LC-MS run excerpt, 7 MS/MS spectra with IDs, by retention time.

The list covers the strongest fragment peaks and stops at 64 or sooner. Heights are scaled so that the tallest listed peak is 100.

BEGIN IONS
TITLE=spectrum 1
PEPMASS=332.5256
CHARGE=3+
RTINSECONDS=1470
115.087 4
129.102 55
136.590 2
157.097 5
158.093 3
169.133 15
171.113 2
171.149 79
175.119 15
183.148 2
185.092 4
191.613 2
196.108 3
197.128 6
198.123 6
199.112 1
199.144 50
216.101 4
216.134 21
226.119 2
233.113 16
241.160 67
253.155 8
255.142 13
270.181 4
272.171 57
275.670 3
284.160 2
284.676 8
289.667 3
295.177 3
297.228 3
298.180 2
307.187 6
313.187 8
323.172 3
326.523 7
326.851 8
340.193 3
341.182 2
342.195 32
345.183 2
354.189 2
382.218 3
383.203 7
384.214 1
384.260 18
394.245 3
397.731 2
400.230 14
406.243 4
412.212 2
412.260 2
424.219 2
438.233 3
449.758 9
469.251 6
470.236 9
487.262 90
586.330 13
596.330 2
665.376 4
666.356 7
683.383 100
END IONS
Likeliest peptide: PSKPVSQPR
Est. probability: 0.99
Mods: none
Molecular formula: C43H74N14O13
Matched intensity: 57%
Protein: Spindlin-1 (SPIN1, Q9Y657)
Matched peaks:
y_6: 683.383
y_4: 487.262
y_2: 272.171
y_6++: 342.195
int SK: 216.134
int PV-CO: 169.133
y_1: 175.119
y_3: 400.230
y_2-NH3: 255.142
y_5: 586.330
y_8++: 449.758
y_4-NH3: 470.236
precursor-NH3+++: 326.851
b_3: 313.187
y_3-NH3: 383.203
precursor-H2O+++: 326.523
y_6-NH3: 666.356
y_4-H2O: 469.251
int QP-CO: 198.123
int PV: 197.128
b_3++: 157.097
b_2: 185.092
y_7++: 406.243
y_6-H2O: 665.376
b_6-H2O++: 289.667
y_3-H2O: 382.218
y_1-NH3: 158.093
b_3-H2O: 295.177
y_2++: 136.590
b_7-NH3++: 354.189
int PVS: 284.160
y_7-NH3++: 397.731
int QP: 226.119

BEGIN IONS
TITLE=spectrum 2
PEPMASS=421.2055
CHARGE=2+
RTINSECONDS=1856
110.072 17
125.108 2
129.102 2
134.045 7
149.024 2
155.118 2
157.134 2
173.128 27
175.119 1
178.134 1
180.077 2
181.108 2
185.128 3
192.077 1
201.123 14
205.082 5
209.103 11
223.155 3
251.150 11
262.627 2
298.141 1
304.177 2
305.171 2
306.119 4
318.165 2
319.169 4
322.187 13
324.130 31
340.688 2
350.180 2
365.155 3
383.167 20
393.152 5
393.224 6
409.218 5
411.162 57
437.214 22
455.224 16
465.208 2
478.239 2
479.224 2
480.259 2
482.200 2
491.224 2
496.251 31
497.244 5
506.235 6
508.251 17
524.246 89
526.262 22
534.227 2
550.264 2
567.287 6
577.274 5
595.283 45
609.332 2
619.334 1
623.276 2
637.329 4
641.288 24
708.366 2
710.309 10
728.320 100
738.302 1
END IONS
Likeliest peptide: ISDAHLAD
Est. probability: 0.99
Mods: none
Molecular formula: C35H56N10O14
Matched intensity: 81%
Protein: Spindlin-1 (SPIN1, Q9Y657)
Matched peaks:
y_7: 728.320
b_5: 524.246
int SDAH: 411.162
int DAH: 324.130
a_5: 496.251
a_2: 173.128
y_6: 641.288
y_4-H2O: 437.214
y_5: 526.262
y_5-H2O: 508.251
imm H: 110.072
y_4: 455.224
b_2: 201.123
int AHL: 322.187
int HL: 251.150
int AH: 209.103
y_7-H2O: 710.309
y_1: 134.045
b_5-H2O: 506.235
int AHLA: 393.224
y_2: 205.082
b_6: 637.329
b_6++: 319.169
int HL-CO: 223.155
int LA: 185.128
y_6-H2O: 623.276
int AH-CO: 181.108
b_5++: 262.627
b_7: 708.366
a_6: 609.332
int LA-CO: 157.134
y_3: 318.165
b_3-H2O: 298.141

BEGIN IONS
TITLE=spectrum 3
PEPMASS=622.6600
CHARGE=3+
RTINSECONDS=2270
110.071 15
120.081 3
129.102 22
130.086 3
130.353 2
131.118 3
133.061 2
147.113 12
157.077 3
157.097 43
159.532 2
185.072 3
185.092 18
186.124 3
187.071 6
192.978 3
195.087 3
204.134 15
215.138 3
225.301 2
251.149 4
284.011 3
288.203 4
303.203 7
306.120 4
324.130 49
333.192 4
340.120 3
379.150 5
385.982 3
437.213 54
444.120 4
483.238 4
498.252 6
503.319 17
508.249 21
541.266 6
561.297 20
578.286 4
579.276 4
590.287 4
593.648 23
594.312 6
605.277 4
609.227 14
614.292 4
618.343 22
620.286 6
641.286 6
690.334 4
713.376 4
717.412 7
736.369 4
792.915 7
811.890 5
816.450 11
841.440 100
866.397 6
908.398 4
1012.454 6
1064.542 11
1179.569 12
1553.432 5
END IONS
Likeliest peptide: SPPAEREPGEVVDSLVGK
Est. probability: 0.90
Mods: none
Molecular formula: C80H132N22O29
Matched intensity: 48%
Protein: Spindlin-1 (SPIN1, Q9Y657)
Matched peaks:
y_16++: 841.440
a_2: 157.097
y_17+++: 593.648
y_1-H2O: 129.102
y_6: 618.343
y_16+++: 561.297
b_2: 185.092
y_5: 503.319
y_2: 204.134
y_1: 147.113
y_3: 303.203
y_15++: 792.915
y_7: 717.412
y_2-H2O: 186.124
y_1-NH3: 130.086

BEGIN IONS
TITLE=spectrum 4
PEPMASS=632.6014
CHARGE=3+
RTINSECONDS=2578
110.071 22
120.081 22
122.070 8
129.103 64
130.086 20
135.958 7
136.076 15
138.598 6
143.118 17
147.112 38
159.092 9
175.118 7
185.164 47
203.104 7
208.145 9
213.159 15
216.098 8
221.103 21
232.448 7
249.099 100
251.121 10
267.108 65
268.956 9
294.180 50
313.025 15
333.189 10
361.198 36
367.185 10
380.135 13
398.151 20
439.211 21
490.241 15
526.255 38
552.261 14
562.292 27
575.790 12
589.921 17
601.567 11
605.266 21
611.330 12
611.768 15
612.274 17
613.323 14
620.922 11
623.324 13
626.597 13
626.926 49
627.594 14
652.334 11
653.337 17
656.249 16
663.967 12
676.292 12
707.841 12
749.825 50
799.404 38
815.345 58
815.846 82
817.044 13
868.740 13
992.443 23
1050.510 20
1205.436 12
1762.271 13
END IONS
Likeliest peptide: EHMFETEDGSKDEWR
Est. probability: 0.99
Mods: none
Molecular formula: C80H114N22O30S
Matched intensity: 49%
Protein: Spindlin-1 (SPIN1, Q9Y657)
Matched peaks:
b_2-H2O: 249.099
y_13++ isotope: 815.846
b_2: 267.108
y_13++: 815.345
y_12++: 749.825
precursor-NH3+++: 626.926
y_2: 361.198
y_8: 992.443
imm H: 110.071
imm F: 120.081
y_7++: 439.211
y_4: 605.266
b_3: 398.151
y_10++ isotope: 612.274
b_5-H2O: 656.249
y_3: 490.241
y_10++: 611.768
b_3-H2O: 380.135
precursor-H2O+++: 626.597
y_11++: 676.292
y_5++: 367.185
imm W: 159.092
y_1: 175.118

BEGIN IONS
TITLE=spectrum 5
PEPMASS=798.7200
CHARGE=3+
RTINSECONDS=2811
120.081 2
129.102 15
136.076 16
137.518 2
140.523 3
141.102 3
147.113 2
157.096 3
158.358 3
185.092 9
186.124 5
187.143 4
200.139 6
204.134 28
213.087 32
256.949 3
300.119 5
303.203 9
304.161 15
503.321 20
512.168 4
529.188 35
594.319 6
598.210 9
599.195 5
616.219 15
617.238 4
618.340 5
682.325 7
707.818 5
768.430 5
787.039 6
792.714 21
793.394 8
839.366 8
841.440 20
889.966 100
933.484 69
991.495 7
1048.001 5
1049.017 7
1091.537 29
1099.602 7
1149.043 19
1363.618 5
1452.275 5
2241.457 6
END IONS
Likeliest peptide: PDSNDSPPAEREPGEVVDSLVGK
Est. probability: 0.99
Mods: none
Molecular formula: C100H160N28O40
Matched intensity: 78%
Protein: Spindlin-1 (SPIN1, Q9Y657)
Matched peaks:
y_17++: 889.966
y_18++: 933.484
b_5: 529.188
b_2: 213.087
y_21++: 1091.537
y_2: 204.134
precursor-H2O+++: 792.714
y_16++: 841.440
y_5: 503.321
y_22++: 1149.043
b_6: 616.219
y_1-H2O: 129.102
a_2: 185.092
y_3: 303.203
b_6-H2O: 598.210
b_16++: 839.366
y_11: 1099.602
b_6-NH3: 599.195
y_2-H2O: 186.124
b_3: 300.119
y_6: 618.340
b_5-NH3: 512.168
int VG: 157.096
y_1: 147.113

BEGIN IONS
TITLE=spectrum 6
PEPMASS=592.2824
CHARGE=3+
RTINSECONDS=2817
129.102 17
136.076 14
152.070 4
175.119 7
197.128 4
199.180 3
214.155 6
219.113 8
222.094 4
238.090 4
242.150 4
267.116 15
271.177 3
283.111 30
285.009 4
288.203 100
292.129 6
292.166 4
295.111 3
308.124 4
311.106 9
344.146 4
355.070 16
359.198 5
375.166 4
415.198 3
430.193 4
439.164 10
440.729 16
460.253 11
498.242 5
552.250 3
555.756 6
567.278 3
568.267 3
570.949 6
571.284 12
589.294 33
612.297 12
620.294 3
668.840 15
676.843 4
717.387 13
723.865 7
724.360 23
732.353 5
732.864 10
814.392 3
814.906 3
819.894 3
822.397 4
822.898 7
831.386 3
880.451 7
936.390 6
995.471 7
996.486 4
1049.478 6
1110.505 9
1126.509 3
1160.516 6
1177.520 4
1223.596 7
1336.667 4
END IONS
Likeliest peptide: M(ox)YQLLDDYKEGDLR
Est. probability: 0.99
Mods: oxidation on M1
Molecular formula: C77H119N19O27S
Matched intensity: 73%
Matched peaks:
y_2: 288.203
y_5: 589.294
a_2: 283.111
y_12-NH3++: 724.360
y_7++: 440.729
y_11++: 668.840
imm Y: 136.076
y_6: 717.387
y_5-H2O: 571.284
y_10++: 612.297
y_4: 460.253
y_12++: 732.864
b_3: 439.164
y_9: 1110.505
b_2: 311.106
y_8: 995.471
y_10: 1223.596
y_1: 175.119
y_7: 880.451
y_12-H2O++: 723.865
y_9++: 555.756
int YQ: 292.129
int QL-CO: 214.155
precursor-CH4SO+++: 570.949
y_8++: 498.242
y_6++: 359.198
int LDD: 344.146
int QL: 242.150
int KEGD: 430.193
b_3-CH4SO: 375.166
int YK: 292.166
y_11: 1336.667
b_7-CH4SO: 831.386
b_4: 552.250
y_2-NH3: 271.177

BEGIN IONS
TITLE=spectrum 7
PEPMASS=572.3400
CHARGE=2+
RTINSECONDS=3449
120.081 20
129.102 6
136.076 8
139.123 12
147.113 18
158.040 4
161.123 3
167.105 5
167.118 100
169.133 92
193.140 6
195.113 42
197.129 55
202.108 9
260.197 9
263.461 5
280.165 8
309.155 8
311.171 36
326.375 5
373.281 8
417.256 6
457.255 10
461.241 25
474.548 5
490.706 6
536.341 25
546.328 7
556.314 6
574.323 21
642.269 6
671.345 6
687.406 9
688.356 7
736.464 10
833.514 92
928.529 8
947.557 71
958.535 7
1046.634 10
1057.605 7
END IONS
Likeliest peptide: PVNPSLYLIK
Est. probability: 0.99
Mods: none
Molecular formula: C55H90N12O14
Matched intensity: 63%
Matched peaks:
a_2: 169.133
y_7: 833.514
y_8: 947.557
b_2: 197.129
b_3: 311.171
y_4: 536.341
int PSLY: 461.241
int PSLYL: 574.323
y_1: 147.113
y_9: 1046.634
y_6: 736.464
y_2: 260.197
int PSLYLI: 687.406
imm Y: 136.076
y_3: 373.281
y_7++: 417.256
y_1-H2O: 129.102

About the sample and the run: The analysed material came from Homo sapiens. MS/MS fragmentation: HCD.